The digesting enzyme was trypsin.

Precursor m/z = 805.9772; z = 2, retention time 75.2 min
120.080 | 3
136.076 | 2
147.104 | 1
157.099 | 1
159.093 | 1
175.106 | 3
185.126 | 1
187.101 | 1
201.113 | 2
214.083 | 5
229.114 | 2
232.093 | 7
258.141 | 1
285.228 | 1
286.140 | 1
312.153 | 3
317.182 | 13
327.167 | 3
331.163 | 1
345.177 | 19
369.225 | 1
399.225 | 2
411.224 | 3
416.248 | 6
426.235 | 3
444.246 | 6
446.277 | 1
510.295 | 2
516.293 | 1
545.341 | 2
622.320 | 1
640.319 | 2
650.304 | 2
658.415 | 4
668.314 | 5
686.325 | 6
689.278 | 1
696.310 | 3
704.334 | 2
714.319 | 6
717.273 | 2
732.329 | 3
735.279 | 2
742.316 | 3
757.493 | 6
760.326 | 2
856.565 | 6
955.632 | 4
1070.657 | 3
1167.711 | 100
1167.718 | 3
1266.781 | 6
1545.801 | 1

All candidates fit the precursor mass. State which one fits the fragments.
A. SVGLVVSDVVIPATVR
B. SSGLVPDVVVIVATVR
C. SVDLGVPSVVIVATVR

Final answer: B, SSGLVPDVVVIVATVR. Ion types: b and y; matched: 1 for A, 11 for B and 5 for C.

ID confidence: secure
Ions assigned: 214.083 (b3-H2O) | 232.093 (b3) | 312.153 (internal VPD) | 317.182 (a4) | 327.167 (b4-H2O) | 345.177 (b4) | 411.224 (internal VPDV) | 416.248 (a5) | 426.235 (b5-H2O) | 444.246 (b5) | 446.277 (y4) | 510.295 (internal PDVVV) | 545.341 (y5) | 757.493 (y7) | 856.565 (y8) | 955.632 (y9) | 1070.657 (y10) | 1167.711 (y11) | 1266.781 (y12)